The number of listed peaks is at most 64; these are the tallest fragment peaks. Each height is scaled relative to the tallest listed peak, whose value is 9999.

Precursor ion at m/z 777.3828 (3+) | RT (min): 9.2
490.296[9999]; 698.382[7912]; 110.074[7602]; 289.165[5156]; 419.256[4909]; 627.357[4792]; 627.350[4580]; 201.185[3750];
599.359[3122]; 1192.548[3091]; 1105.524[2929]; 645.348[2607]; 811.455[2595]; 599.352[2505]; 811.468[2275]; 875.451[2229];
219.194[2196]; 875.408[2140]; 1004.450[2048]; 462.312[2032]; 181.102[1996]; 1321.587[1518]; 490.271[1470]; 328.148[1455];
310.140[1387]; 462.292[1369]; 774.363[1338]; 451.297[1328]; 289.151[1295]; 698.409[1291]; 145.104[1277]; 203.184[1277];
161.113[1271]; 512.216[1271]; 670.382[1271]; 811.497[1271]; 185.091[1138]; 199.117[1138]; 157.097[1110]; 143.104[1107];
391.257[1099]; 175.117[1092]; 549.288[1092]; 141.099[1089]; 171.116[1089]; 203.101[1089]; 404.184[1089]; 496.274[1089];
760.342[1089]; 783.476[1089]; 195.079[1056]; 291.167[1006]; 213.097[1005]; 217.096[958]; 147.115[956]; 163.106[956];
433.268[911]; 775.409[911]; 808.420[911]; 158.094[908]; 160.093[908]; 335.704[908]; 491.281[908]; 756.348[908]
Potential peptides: {"[iTRAQ8plex]-NAHALPTESTETEQIDGGR": "99%"}
Elemental formula: C89[13C]7H156N29[15N]O37; Calculated mass: 2329.1453 Da; Backbone bonds with an ion: 14 of 18; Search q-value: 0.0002; From protein: Uncharacterized protein (Ahy_A04g020860, A0A445DJ09); Protein's organism: Arachis hypogaea; Precursor neutral mass: 2329.127 Da
Explained peaks:
490.296[9999] b2; 698.382[7912] b4; 110.074[7602] H immonium; 289.165[5156] y3; 419.256[4909] b1; 627.357[4792] ?; 627.350[4580] b3; 201.185[3750] ?;
599.359[3122] a3; 1192.548[3091] y11; 1105.524[2929] y10; 645.348[2607] ?; 811.455[2595] ?; 599.352[2505] ?; 811.468[2275] b5; 875.451[2229] ?;
219.194[2196] ?; 875.408[2140] y8; 1004.450[2048] y9; 462.312[2032] ?; 181.102[1996] ?; 1321.587[1518] y12; 490.271[1470] ?; 328.148[1455] PTE internal;
310.140[1387] PTE-H2O internal; 462.292[1369] a2; 774.363[1338] y7; 451.297[1328] ?; 289.151[1295] ?; 698.409[1291] ?; 145.104[1277] ?; 203.184[1277] ?;
161.113[1271] ?; 512.216[1271] ?; 670.382[1271] ?; 811.497[1271] ?; 185.091[1138] ?; 199.117[1138] ?; 157.097[1110] ?; 143.104[1107] ?;
391.257[1099] a1; 175.117[1092] y1; 549.288[1092] ?; 141.099[1089] ?; 171.116[1089] ?; 203.101[1089] ?; 404.184[1089] y4; 496.274[1089] b7-H2O++;
760.342[1089] y14++; 783.476[1089] a5; 195.079[1056] ?; 291.167[1006] ?; 213.097[1005] ?; 217.096[958] ?; 147.115[956] ?; 163.106[956] ?;
433.268[911] ?; 775.409[911] ?; 808.420[911] ?; 158.094[908] y1-NH3; 160.093[908] ?; 335.704[908] ?; 491.281[908] ?; 756.348[908] y7-H2O

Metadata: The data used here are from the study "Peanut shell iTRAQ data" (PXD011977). Sample: Arachis hypogaea. The peptides come from proteins digested with trypsin. Spectrometer: TripleTOF 5600.